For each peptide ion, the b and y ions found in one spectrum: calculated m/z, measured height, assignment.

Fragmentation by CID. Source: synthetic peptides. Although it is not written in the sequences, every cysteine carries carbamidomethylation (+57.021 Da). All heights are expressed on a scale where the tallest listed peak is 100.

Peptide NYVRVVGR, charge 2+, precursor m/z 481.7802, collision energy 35
* [430.277, 100] y4
* [788.441, 76] b7
* [278.114, 47] b2
* [731.420, 43] b6
* [377.182, 37] b3
* [175.119, 36] y1
* [331.209, 36] y3
* [343.227, 34] y6++
* [533.283, 30] b4
* [232.140, 30] y2
* [424.759, 26] y7++
* [632.352, 18] b5
* [685.447, 11] y6
* [586.378, 9] y5
* [293.693, 6] y5++
* [848.510, 1] y7
* [366.214, 1] b6++
* [267.145, 1] b4++

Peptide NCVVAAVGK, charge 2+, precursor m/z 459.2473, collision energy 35
* [643.414, 100] y7
* [544.255, 71] b5
* [544.345, 71] y6
* [275.081, 61] b2
* [374.149, 43] b3
* [374.240, 43] y4
* [445.277, 23] y5
* [402.226, 18] y8++
* [204.134, 12] y2
* [714.360, 10] b7
* [303.203, 6] y3
* [473.218, 5] b4
* [615.292, 3] b6
* [147.113, 3] y1
* [771.382, 3] b8
* [803.444, 2] y8
* [322.211, 1] y7++
* [223.142, 1] y5++

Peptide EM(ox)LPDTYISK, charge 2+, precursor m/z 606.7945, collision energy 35
* [823.420, 100] y7
* [936.504, 14] y8
* [412.213, 13] y7++
* [234.145, 12] y2
* [468.755, 9] y8++
* [347.229, 8] y3
* [510.292, 7] y4
* [390.169, 5] b3
* [726.367, 4] y6
* [277.085, 4] b2
* [542.273, 3] y9++
* [487.222, 2] b4
* [979.444, 2] b8
* [1066.476, 1] b9
* [1083.539, 1] y9
* [866.360, 1] b7
* [611.340, 1] y5
* [703.297, 1] b6
* [306.174, 1] y5++

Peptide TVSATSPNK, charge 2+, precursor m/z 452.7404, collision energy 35
* [223.124, 100] y4++
* [644.325, 5] b7
* [758.368, 5] b8
* [201.123, 4] b2
* [261.156, 2] y2
* [147.113, 2] y1
* [546.288, 2] y5
* [402.217, 2] y8++
* [547.272, 1] b6
* [704.357, 1] y7
* [359.193, 1] b4
* [358.208, 1] y3
* [288.155, 1] b3
* [617.325, 1] y6
* [460.240, 1] b5
* [309.166, 1] y6++
* [273.648, 1] y5++
* [803.426, 1] y8

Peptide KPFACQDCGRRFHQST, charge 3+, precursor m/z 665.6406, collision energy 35
* [933.910, 100] y15++
* [574.773, 52] y9++
* [885.383, 39] y14++
* [811.849, 16] y13++
* [847.377, 10] b7
* [776.331, 8] y12++
* [632.286, 4] y10++
* [619.283, 3] y5
* [938.428, 2] b15++
* [226.155, 2] b2
* [775.385, 1] y6
* [696.315, 1] y11++
* [472.215, 1] y4
* [762.353, 1] b12++
* [1148.538, 1] y9
* [494.757, 1] y8++
* [604.291, 1] b5
* [688.819, 1] b11++
* [894.912, 1] b14++
* [310.145, 1] y5++
* [373.223, 1] b3
* [504.207, 1] b8++
* [532.718, 1] b9++
* [732.350, 1] b6
* [424.192, 1] b7++
* [444.261, 1] b4
* [335.156, 1] y3
* [1064.429, 1] b9
* [1007.407, 1] b8
* [931.486, 1] y7
* [388.196, 1] y6++
* [988.507, 1] y8
* [207.098, 1] y2
* [466.246, 1] y7++
* [1220.530, 1] b10
* [1263.565, 1] y10
* [236.611, 1] y4++

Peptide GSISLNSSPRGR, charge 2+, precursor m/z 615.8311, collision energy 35
* [487.262, 100] y9++
* [330.183, 84] y6++
* [773.401, 71] y7
* [543.804, 68] y10++
* [999.522, 59] b10
* [572.304, 59] b6
* [572.326, 59] y5
* [485.294, 56] y4
* [659.336, 56] b7
* [659.358, 56] y6
* [443.746, 50] y8++
* [232.140, 37] y2
* [345.177, 37] b4
* [1056.543, 35] b11
* [387.204, 29] y7++
* [587.320, 26] y11++
* [973.517, 25] y9
* [886.485, 24] y8
* [258.145, 22] b3
* [528.775, 16] b11++
* [843.421, 16] b9
* [458.261, 14] b5
* [500.265, 12] b10++
* [746.368, 9] b8
* [388.242, 8] y3
* [175.119, 7] y1
* [1086.601, 1] y10

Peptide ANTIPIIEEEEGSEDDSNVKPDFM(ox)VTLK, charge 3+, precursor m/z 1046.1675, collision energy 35
* [949.446, 100] y17++
* [1394.735, 93] y12
* [1013.967, 77] y18++
* [966.496, 77] y8
* [400.219, 65] b4
* [697.871, 57] y12++
* [812.898, 42] y14++
* [877.419, 39] y15++
* [754.417, 32] y6
* [547.799, 30] y9++
* [1265.577, 24] b23++
* [755.385, 23] y13++
* [723.440, 21] b7
* [1307.703, 21] y11
* [1094.591, 19] y9
* [1296.632, 17] b12
* [1239.610, 15] b11
* [1495.695, 13] b27++
* [981.525, 12] b9
* [1110.568, 12] b10
* [1192.043, 9] b22++
* [483.752, 9] y8++
* [1134.529, 9] b21++
* [1512.706, 8] b14
* [610.356, 8] b6
* [497.272, 7] b5
* [654.355, 7] y11++
* [1388.629, 6] b25++
* [852.483, 6] b8
* [1627.733, 4] b15
* [597.334, 4] y10++
* [1383.664, 4] b13
* [1897.885, 3] y17
* [1193.660, 3] y10
* [435.225, 2] y7++
* [1829.792, 1] b17
* [607.348, 1] y5
* [1840.863, 1] y16
* [1624.789, 1] y14
* [1533.229, 1] y27++

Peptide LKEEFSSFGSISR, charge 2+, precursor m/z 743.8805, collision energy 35
* [1245.575, 100] y11
* [734.372, 77] b6
* [840.421, 72] y8
* [987.489, 61] y9
* [1116.532, 46] y10
* [687.338, 38] y12++
* [519.289, 34] y5
* [753.389, 32] y7
* [666.357, 25] y6
* [647.340, 17] b5
* [371.229, 17] b3
* [242.186, 14] b2
* [968.472, 13] b8
* [500.271, 10] b4
* [821.404, 8] b7
* [1312.642, 7] b12
* [1025.494, 7] b9
* [462.267, 7] y4
* [1225.610, 6] b11
* [1112.526, 5] b10
* [262.151, 5] y2
* [613.309, 4] b11++
* [375.235, 2] y3
* [556.767, 2] b10++
* [656.825, 2] b12++
* [411.206, 1] b7++
* [377.198, 1] y7++
* [494.248, 1] y9++
* [420.714, 1] y8++

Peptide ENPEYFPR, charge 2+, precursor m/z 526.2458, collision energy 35
* [404.703, 100] y6++
* [419.240, 82] y3
* [808.399, 52] y6
* [272.172, 37] y2
* [582.303, 15] y4
* [244.093, 14] b2
* [711.346, 3] y5
* [633.251, 3] b5
* [175.119, 2] y1
* [780.320, 2] b6
* [470.188, 1] b4
* [461.725, 1] y7++
* [877.373, 1] b7
* [341.146, 1] b3
* [356.177, 1] y5++
* [922.442, 1] y7

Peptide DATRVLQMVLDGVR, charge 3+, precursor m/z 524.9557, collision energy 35
* [559.320, 100] y5
* [446.236, 42] y4
* [564.316, 26] b10++
* [331.209, 19] y3
* [915.472, 15] b8
* [693.898, 13] y12++
* [658.388, 12] y6
* [789.429, 11] y7
* [784.431, 10] b7
* [621.829, 10] b11++
* [656.373, 5] b6
* [699.874, 5] b13++
* [1014.540, 5] b9
* [329.698, 4] y6++
* [280.164, 4] y5++
* [917.487, 3] y8
* [650.340, 3] b12++
* [515.789, 3] y9++
* [328.690, 3] b6++
* [543.289, 2] b5
* [274.187, 2] y2
* [643.374, 2] y11++
* [175.119, 2] y1
* [187.071, 1] b2
* [288.119, 1] b3
* [729.417, 1] y13++
* [272.148, 1] b5++
* [1299.673, 1] b12
* [1030.571, 1] y9
* [223.622, 1] y4++
* [166.108, 1] y3++
* [1127.624, 1] b10
* [222.614, 1] b4++
* [1129.640, 1] y10
* [1242.651, 1] b11

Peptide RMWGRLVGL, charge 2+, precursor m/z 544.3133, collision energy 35
* [478.766, 100] b8++
* [931.518, 79] y8
* [800.435, 77] b6
* [800.478, 77] y7
* [344.179, 66] b5++
* [450.255, 42] b7++
* [189.123, 24] y2
* [614.398, 18] y6
* [400.721, 18] b6++
* [400.742, 18] y7++
* [288.149, 16] b2
* [288.192, 16] y3
* [474.228, 14] b3
* [531.250, 14] b4
* [401.276, 12] y4
* [956.525, 11] b8
* [466.263, 10] y8++
* [687.351, 9] b5
* [557.377, 4] y5
* [266.128, 1] b4++
* [279.192, 1] y5++
* [899.503, 1] b7